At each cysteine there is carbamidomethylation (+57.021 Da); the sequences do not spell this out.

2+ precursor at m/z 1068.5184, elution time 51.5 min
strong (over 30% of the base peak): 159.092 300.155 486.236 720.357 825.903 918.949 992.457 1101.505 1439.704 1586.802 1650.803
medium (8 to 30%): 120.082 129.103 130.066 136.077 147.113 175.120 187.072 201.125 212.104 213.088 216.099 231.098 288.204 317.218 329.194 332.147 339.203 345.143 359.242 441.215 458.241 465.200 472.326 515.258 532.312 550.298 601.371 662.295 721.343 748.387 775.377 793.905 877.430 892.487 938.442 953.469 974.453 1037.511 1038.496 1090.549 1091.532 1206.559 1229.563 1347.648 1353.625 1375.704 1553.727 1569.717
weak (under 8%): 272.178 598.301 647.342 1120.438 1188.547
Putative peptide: GELWPNPLQYYLM(ox)GEGPR (confidence 99%)
Chemical formula: C98H142N24O28S
Mass error: +3.6 ppm
Protein: Testis-specific Y-encoded-like protein 4 (TSPYL4, Q9UJ04)
Organism: Homo sapiens
Precursor neutral mass: 2135.022 Da
Matched peaks:
159.092 immonium W
1650.803 y14
825.903 y14^2
1439.704 y12
300.155 b3
1101.505 y9
1586.802 y14-CH4SO
720.357 y12^2
486.236 b4
918.949 y15^2
1375.704 y12-CH4SO
1229.563 y10
458.241 y4
212.104 int PN
938.442 y8
329.194 y3
187.072 b2
515.258 y5
175.120 y1
1037.511 y9-CH4SO
136.077 immonium Y
775.377 y7
339.203 int PLQ
662.295 y6
793.905 y14-CH4SO^2
550.298 int PNPLQ
441.215 y4-NH3

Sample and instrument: Taxonomy: Homo sapiens. enzyme=trypsin. The technique used to fragment the peptides was HCD.